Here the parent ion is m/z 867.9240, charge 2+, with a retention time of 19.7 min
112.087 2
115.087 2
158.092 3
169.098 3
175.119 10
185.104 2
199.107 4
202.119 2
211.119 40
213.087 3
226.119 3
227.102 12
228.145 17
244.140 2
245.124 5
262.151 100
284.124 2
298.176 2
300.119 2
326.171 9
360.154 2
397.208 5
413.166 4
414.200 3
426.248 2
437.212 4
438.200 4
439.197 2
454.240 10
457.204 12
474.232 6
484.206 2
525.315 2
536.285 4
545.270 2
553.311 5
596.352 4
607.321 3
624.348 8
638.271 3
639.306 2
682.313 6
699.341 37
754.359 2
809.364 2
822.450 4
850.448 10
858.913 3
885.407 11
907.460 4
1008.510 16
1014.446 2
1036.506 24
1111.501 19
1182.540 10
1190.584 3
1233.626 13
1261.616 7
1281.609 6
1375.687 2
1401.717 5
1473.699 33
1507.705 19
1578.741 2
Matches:
1) ARPEVAPEGEPGAPDSR	99%
Theoretical neutral mass: 1733.8333 Da
Precursor error: +0.1 ppm
Bonds covered: 12 of 16
Fragment annotation: 112.09 is immonium R-NH3; 158.09 is y1-NH3; 169.10 is int. AP; 175.12 is y1; 199.11 is int. PE-CO; 211.12 is b2-NH3; 213.09 is int. PD; 226.12 is int. PGA; 227.10 is int. PE; 228.15 is b2; 244.14 is y2-H2O; 245.12 is y2-NH3; 262.15 is y2; 284.12 is int. PEG; 300.12 is int. PDS; 326.17 is int. PEV; 360.15 is y3-NH3; 397.21 is int. PEVA; 413.17 is int. PEGE; 426.25 is a4; 437.21 is b4-NH3; 438.20 is int. PGAPD; 454.24 is b4; 457.20 is y4-NH3; 474.23 is y4; 525.32 is a5; 536.29 is b5-NH3; 545.27 is y5; 553.31 is b5; 596.35 is a6; 607.32 is b6-NH3; 624.35 is b6; 682.31 is y7-NH3; 699.34 is y7; 754.36 is y15 2+; 822.45 is a8; 850.45 is b8; 858.91 is prec-H2O 2+; 885.41 is y9; 907.46 is b9; 1008.51 is a10; 1014.45 is y10; 1036.51 is b10; 1111.50 is y11; 1182.54 is y12; 1190.58 is b12; 1233.63 is a13; 1261.62 is b13; 1281.61 is y13; 1473.70 is b15; 1507.71 is y15

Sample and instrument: Experimental condition: run type: standard. These are HCD spectra. Source: synthetic peptides.